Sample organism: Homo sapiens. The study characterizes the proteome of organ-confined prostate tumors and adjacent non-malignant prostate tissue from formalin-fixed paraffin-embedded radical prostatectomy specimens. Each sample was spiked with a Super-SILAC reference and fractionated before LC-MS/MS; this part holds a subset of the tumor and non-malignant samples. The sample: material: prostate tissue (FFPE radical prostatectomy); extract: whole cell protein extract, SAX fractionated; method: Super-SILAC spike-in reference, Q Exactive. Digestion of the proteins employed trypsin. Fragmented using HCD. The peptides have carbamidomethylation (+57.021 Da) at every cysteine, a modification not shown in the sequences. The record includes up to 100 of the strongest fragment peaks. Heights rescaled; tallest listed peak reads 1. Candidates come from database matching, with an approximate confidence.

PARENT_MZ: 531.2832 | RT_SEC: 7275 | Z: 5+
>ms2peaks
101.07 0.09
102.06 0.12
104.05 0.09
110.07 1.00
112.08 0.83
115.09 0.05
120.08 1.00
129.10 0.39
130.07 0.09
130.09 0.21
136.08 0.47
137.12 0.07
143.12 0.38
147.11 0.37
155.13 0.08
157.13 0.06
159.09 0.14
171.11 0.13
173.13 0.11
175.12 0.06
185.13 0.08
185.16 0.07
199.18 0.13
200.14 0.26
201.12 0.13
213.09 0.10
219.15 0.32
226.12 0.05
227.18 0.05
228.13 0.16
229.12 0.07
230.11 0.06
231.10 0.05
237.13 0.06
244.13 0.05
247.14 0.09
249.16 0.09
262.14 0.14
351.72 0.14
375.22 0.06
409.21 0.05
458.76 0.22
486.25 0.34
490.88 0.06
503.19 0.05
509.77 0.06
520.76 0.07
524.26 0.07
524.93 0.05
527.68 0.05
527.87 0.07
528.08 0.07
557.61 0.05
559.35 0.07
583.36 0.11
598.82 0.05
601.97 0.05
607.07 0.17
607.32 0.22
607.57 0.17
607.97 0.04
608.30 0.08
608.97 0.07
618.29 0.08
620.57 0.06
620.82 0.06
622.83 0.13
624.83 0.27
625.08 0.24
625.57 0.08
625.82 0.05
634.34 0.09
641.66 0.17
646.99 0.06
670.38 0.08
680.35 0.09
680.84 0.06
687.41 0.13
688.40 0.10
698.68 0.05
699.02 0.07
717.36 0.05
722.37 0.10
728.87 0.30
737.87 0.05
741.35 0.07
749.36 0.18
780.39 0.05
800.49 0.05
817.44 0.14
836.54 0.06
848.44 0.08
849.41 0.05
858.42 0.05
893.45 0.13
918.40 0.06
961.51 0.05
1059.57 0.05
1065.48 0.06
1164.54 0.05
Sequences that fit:
* [+42.0106]-KAVKNFTEVHPDYGSHIQALLDK - 0.99
Chemical formula: C120H186N32O36; Calculated mass: 2651.3708 Da; Precursor mass error: +3.3 ppm; Bonds covered: 16 of 22; Organism: Homo sapiens; Residues whose order the peaks leave open: A2-N5, E8-V9, Y13-S15
Peaks accounted for: {"immonium Q": 101.07, "immonium E": 102.06, "immonium H": 110.07, "immonium F": 120.08, "y1-18": 129.10, "y1-17": 130.09, "immonium Y": 136.08, "a1": 143.12, "y1": 147.11, "AL-28 internal": 157.13, "b1": 171.11, "AL internal": 185.13, "LL-28 internal": 199.18, "EV-28 internal": 201.12, "PD internal": 213.09, "LL internal": 227.18, "EV internal": 229.12, "TE internal": 231.10, "VH internal": 237.13, "y2-18": 244.13, "y2": 262.14, "y3": 375.22, "y13^3+": 486.25, "precursor-18^5+": 527.68, "precursor-17^5+": 527.87, "y5": 559.35, "b5": 583.36, "b10^2+": 598.82, "y16^3+": 607.97, "y16^3+ iso1": 608.30, "y11^2+": 622.83, "y17^3+": 641.66, "y6-17": 670.38, "y12^2+": 680.35, "y6": 687.41, "b18^3+": 698.68, "b18^3+ iso1": 699.02, "b19^3+": 722.37, "y13^2+": 728.87, "y7": 800.49, "b15-18^2+": 849.41, "b15^2+": 858.42, "b9": 1059.57}